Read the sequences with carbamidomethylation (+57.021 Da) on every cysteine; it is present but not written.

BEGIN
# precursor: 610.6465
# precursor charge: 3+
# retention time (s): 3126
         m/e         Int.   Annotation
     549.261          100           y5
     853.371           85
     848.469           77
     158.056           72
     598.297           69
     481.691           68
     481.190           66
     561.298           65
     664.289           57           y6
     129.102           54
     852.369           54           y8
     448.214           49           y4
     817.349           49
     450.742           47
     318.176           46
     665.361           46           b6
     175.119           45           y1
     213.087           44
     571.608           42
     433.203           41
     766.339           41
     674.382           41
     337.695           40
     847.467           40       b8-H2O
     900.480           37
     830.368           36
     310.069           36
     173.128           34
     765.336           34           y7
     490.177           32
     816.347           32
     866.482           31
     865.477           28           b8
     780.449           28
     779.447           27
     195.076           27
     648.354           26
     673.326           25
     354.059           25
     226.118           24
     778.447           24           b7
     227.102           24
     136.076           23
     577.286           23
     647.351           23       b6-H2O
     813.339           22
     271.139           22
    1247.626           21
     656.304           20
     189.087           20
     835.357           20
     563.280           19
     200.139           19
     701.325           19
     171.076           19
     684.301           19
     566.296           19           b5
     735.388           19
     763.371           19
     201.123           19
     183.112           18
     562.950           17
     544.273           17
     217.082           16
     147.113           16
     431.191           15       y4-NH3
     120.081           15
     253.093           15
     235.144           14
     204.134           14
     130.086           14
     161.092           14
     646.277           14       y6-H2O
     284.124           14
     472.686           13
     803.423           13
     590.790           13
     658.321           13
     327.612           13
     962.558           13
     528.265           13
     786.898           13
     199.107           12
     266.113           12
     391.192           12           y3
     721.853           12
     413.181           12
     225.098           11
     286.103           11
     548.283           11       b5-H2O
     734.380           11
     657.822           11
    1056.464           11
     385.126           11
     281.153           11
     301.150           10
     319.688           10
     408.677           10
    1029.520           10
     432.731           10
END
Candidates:
1. ILDHSVISISTDTGSER	99%
PTMs: none
Precursor mass error: +0.5 ppm
Explained intensity: 21%
Bonds covered: 11 of 16
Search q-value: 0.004
From protein: Dolichyl-diphosphooligosaccharide--protein glycosyltransferase subunit 3 (OST3, P48439)
Position in protein: 145-161
Species: Saccharomyces cerevisiae
Observed mass: 1828.918 Da
Cleavage: one end was not made by the enzyme
Residues the ladder does not order: I1-S5, S15-E16

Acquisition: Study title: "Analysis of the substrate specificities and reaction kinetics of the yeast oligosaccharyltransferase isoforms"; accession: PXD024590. Taxonomy: Saccharomyces cerevisiae. The sample: strain: BY4742 derivative; material: purified oligosaccharyltransferase complex; genotype: OST3 complex only (ost6 deletion, OST3 overexpression, OST4-1D4 tag); extract: tryptic peptides, EndoH deglycosylated. The proteins had been digested by trypsin. Fragmentation: HCD; instrument: Q Exactive.